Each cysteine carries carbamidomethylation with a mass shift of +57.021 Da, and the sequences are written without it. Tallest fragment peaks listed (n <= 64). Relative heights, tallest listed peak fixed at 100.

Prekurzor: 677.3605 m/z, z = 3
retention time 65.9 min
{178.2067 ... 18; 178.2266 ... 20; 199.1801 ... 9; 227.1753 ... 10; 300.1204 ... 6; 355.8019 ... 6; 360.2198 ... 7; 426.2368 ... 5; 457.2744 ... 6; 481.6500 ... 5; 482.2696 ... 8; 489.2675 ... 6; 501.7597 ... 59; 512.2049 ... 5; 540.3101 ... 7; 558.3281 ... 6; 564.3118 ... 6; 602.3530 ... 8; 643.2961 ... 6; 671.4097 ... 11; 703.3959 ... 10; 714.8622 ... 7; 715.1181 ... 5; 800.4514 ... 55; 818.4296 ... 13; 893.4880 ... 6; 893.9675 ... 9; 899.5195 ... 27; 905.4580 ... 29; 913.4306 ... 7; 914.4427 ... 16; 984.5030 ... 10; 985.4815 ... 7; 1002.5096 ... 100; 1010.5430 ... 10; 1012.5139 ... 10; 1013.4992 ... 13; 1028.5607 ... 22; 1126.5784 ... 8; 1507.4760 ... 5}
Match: K[GG]TITLEVEPSDTIENVK
Chance of being right: 0.99
Other contenders: nothing close
Modifications: a diglycine remnant of ubiquitin on K1
Elemental formula: C87H148N22O33
Calculated mass: 2029.0579 Da
Matched intensity: 71%
Bonds covered: 12 of 16
Specificity: one end was not made by the enzyme
Residues the ladder does not order: K1-I3, N15-K17
Peak assignments:
{178.2067 ... 18 <n/a>; 178.2266 ... 20 <n/a>; 199.1801 ... 9 <n/a>; 227.1753 ... 10 <n/a>; 300.1204 ... 6 <int PSD>; 355.8019 ... 6 <n/a>; 360.2198 ... 7 <y3>; 426.2368 ... 5 <n/a>; 457.2744 ... 6 <b3>; 481.6500 ... 5 <n/a>; 482.2696 ... 8 <n/a>; 489.2675 ... 6 <y4>; 501.7597 ... 59 <y9^2>; 512.2049 ... 5 <n/a>; 540.3101 ... 7 <b4-18>; 558.3281 ... 6 <b4>; 564.3118 ... 6 <n/a>; 602.3530 ... 8 <y5>; 643.2961 ... 6 <int PSDTIE>; 671.4097 ... 11 <b5>; 703.3959 ... 10 <y6>; 714.8622 ... 7 <b12^2>; 715.1181 ... 5 <n/a>; 800.4514 ... 55 <b6>; 818.4296 ... 13 <y7>; 893.4880 ... 6 <n/a>; 893.9675 ... 9 <n/a>; 899.5195 ... 27 <b7>; 905.4580 ... 29 <y8>; 913.4306 ... 7 <n/a>; 914.4427 ... 16 <n/a>; 984.5030 ... 10 <y9-18>; 985.4815 ... 7 <y9-17>; 1002.5096 ... 100 <y9>; 1010.5430 ... 10 <b8-18>; 1012.5139 ... 10 <n/a>; 1013.4992 ... 13 <n/a>; 1028.5607 ... 22 <b8>; 1126.5784 ... 8 <n/a>; 1507.4760 ... 5 <n/a>}

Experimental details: Sample origin: Homo sapiens. The sample: strain: HEK293T; material: cells; genotype: mysterin ATPase mutant (K2426A/K2775A) overexpression; extract: K-ε-GG ubiquitin remnant peptide enrichment. enzyme=trypsin. The instrument was Orbitrap Fusion Lumos, and the fragmentation method was HCD.